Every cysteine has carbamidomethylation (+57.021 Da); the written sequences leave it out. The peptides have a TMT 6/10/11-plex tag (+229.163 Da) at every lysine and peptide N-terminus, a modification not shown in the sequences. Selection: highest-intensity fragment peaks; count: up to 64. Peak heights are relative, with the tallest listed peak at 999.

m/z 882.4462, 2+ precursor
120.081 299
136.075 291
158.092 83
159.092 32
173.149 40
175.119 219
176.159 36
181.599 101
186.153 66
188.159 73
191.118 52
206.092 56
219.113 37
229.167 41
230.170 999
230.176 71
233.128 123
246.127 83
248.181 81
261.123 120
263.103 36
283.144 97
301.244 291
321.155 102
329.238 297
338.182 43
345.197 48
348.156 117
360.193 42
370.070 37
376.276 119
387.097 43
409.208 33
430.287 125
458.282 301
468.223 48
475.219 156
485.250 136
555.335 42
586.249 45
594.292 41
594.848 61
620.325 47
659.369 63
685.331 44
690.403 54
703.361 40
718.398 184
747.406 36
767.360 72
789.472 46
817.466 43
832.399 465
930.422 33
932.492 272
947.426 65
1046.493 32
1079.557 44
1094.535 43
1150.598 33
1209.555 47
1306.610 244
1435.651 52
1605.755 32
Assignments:
y1+ +R	175.119
y2+ +Y	338.182
y3+ +F	485.250
y5+ +AE	685.331
y6+ +F	832.399
y7+ +D	947.426
y8+ +V	1046.493
y9+ +Y	1209.555
y10+ +P	1306.610
y11+ +E	1435.651
b1+ +V	329.238
b2+ +E	458.282
b3+ +P	555.335
b4+ +Y	718.398
b5+ +V	817.466
b6+ +D	932.492
b7+ +F	1079.557
b8+ +A	1150.598
y1-NH3+	158.092
y2-NH3+	321.155
y3-NH3+	468.223
a1+	301.244
a2+	430.287
a4+	690.403
a5+	789.472
internal FA-CO	191.118
internal FA	219.113
internal PY-CO	233.128
internal PY	261.123
internal DF	263.103
internal FAE	348.156
internal PYV	360.193
internal PYVD	475.219
imm. F	120.081
imm. Y	136.075
whole tag	230.170
Best hit: VEPYVDFAEFYR (high)
Chemical formula: C82[13C]4H119N16[15N]O23 | Theoretical neutral mass: 1762.8769 Da | Error: +0.5 ppm | Matched intensity: 78% | Observed mass: 1762.878 Da | Order taken from the database: none

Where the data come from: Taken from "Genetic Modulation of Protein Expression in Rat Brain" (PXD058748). The sample was obtained from Rattus norvegicus. Recorded for this sample: material: whole brain. Proteins were subjected to digestion with trypsin. Spectra from Orbitrap Fusion, fragmentation method HCD.